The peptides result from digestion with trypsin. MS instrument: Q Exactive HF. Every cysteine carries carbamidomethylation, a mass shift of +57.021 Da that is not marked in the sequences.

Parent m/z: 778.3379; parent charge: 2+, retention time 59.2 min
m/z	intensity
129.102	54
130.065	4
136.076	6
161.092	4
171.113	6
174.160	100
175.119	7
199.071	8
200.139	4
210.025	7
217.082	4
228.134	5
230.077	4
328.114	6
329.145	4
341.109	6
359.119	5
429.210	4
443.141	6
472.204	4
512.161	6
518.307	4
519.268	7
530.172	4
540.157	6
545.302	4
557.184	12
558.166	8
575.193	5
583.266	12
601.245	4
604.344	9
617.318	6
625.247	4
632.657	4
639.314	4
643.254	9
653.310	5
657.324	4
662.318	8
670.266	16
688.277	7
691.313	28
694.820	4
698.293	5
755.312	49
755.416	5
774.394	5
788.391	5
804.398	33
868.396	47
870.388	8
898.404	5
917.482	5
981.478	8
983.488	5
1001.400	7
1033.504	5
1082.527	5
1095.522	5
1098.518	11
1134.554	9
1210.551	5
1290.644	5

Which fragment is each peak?
175.119: y_1 +R | 583.266: y_4 +NFM[Oxidation] | 698.293: y_5 +D | 755.312: y_6 +G | 868.396: y_7 +L | 981.478: y_8 +I | 1095.522: y_9 +N | 1210.551: y_10 +D | 217.082: b_2 +ES | 575.193: b_5 +EDN | 688.277: b_6 +I | 519.268: y_4-CH4SO | 691.313: y_6-CH4SO | 804.398: y_7-CH4SO | 917.482: y_8-CH4SO | 199.071: b_2-H2O | 328.114: b_3-H2O | 443.141: b_4-H2O | 557.184: b_5-H2O | 558.166: b_5-NH3 | 670.266: b_6-H2O | 341.109: internal EDN-H2O | 359.119: internal EDN | 472.204: internal EDNI

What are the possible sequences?
ESEDNILGDNFM[Oxidation]R
Probability: 99%

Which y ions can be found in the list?
y1, y4, y5, y6, y7, y8, y9 and y10.